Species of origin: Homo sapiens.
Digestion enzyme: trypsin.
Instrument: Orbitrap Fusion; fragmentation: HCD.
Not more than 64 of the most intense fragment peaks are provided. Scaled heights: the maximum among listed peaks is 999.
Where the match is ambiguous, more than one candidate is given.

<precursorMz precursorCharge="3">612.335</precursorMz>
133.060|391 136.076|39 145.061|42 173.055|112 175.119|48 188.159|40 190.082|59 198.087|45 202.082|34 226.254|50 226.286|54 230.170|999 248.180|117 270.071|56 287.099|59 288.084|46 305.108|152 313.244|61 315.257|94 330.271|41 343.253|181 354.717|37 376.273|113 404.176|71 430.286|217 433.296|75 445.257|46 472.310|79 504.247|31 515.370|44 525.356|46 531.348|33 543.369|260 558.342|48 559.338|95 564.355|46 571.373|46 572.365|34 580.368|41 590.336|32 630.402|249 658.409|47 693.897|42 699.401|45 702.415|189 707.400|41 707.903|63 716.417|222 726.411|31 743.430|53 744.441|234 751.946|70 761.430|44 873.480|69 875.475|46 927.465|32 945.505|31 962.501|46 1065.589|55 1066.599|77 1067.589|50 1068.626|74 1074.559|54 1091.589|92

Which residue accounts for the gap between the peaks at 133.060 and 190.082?
That is a gap of 57.022, so it matches glycine (G) (residue mass 57.021).

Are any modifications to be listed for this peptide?
Yes, the peptide carries a TMT 6/10/11-plex tag on the N-terminus, a TMT 6/10/11-plex tag on K9 and deamidation on N11.

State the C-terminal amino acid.
Asparagine (N)

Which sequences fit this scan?
[+229.1629]-ISLSNESNK[+229.1629]VN[+0.9840]GN
Certainty: high, 95%

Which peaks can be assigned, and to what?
{"133.06": "y1", "173.06": "y2-NH3", "190.08": "y2", "202.08": "SN internal", "230.17": "tag ion", "287.10": "y3-H2O", "288.08": "y3-NH3", "305.11": "y3", "315.26": "a1", "343.25": "b1", "404.18": "y4", "430.29": "b2", "472.31": "NK[+229.1629] internal", "515.37": "a3", "525.36": "b3-H2O", "543.37": "b3", "559.34": "SNK[+229.1629] internal", "571.37": "NK[+229.1629]V internal", "630.40": "b4", "658.41": "SNK[+229.1629]V internal", "707.40": "b9-H2O^2", "707.90": "b9-NH3^2", "716.42": "b9^2", "744.44": "b5", "761.43": "y5", "873.48": "b6", "875.48": "y6", "962.50": "y7", "1074.56": "b8"}

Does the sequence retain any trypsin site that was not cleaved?
1; cleavage was missed after K9.

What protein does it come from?
Glycogen phosphorylase, liver form (PYGL, P06737), residues 835 to 847.